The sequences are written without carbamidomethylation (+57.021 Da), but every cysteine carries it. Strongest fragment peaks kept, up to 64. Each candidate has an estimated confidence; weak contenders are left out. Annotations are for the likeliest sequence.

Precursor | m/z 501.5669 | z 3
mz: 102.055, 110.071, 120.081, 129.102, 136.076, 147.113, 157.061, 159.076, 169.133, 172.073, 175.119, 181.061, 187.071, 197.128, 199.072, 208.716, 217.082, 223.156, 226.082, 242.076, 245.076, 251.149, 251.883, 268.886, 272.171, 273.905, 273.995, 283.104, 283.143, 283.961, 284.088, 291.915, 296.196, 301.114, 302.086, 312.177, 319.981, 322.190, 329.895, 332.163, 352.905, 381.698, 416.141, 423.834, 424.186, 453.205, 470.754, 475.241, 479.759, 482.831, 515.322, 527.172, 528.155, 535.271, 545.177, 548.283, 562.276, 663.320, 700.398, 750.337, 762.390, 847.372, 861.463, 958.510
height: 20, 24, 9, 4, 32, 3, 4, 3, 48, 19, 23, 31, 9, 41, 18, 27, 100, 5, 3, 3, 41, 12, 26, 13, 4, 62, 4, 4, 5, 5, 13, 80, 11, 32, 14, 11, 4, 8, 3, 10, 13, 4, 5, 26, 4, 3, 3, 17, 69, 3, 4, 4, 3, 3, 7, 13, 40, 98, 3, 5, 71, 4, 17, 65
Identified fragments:
102.055	imm(E)
110.071	imm(H)
136.076	imm(Y)
159.076	int GE-CO
169.133	int PV-CO
172.073	int NG
175.119	y1
187.071	int GE
197.128	int PV
217.082	a2
245.076	b2
283.104	int ENG-H2O
296.196	int PVV
301.114	int ENG
312.177	y2
332.163	y5++
381.698	y6++
416.141	b4
470.754	y8-H2O++
475.241	y3
479.759	y8++
527.172	b5-H2O
528.155	b5-NH3
535.271	y9-H2O++
562.276	y4
663.320	y5
762.390	y6
861.463	y7
958.510	y8
Best hit: DENGEPVVTSYHR
Conf.: 0.99
PTMs: none | Elemental formula: C63H95N19O24 | Theoretical neutral mass: 1501.6797 Da | Precursor error: -0.6 ppm | Cleavages seen: 10 of 12 | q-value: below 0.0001 | Measured neutral mass: 1501.679 Da | Order taken from the database: D1-E2, N3-G4

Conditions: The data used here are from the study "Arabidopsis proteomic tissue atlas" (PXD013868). Biological source: Arabidopsis thaliana. Experimental condition: strain: Columbia-0; genotype: wild type. The protein sample was treated with trypsin for digestion. Acquisition details: instrument Q Exactive HF, fragmentation HCD.